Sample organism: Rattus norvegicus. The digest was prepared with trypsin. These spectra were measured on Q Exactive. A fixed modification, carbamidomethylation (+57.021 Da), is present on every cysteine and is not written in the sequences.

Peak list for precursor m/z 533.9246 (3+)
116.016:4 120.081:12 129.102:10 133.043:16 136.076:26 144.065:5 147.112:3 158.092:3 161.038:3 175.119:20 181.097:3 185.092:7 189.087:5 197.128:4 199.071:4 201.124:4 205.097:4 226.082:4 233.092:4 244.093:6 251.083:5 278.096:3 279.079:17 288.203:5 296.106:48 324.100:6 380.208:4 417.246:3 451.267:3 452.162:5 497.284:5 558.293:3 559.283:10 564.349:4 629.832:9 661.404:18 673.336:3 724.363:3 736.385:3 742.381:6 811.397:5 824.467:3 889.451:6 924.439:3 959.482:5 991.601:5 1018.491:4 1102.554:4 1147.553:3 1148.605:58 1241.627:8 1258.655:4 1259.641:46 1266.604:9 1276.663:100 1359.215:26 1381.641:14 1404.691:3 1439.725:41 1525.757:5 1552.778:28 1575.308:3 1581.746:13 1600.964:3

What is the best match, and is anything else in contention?
CYQLEFGRELER (99%)

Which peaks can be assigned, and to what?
{"120.08": "immonium F", "133.04": "a1", "136.08": "immonium Y", "158.09": "y1-NH3", "175.12": "y1", "205.10": "internal-FG", "296.11": "a2", "324.10": "b2", "380.21": "y6++", "417.25": "y3", "452.16": "b3", "629.83": "y10-H2O++", "742.38": "y6-NH3", "889.45": "y7-NH3", "1018.49": "y8-NH3", "1148.61": "y9", "1258.66": "y10-H2O", "1259.64": "y10-NH3", "1276.66": "y10", "1439.73": "y11"}
Further peaks fit a co-eluting peptide: ENYPLYIR/2 at m/z 534.28, with b2 244.09, y2 288.20, y3 451.27, y4 564.35, y5 661.40, y6 824.47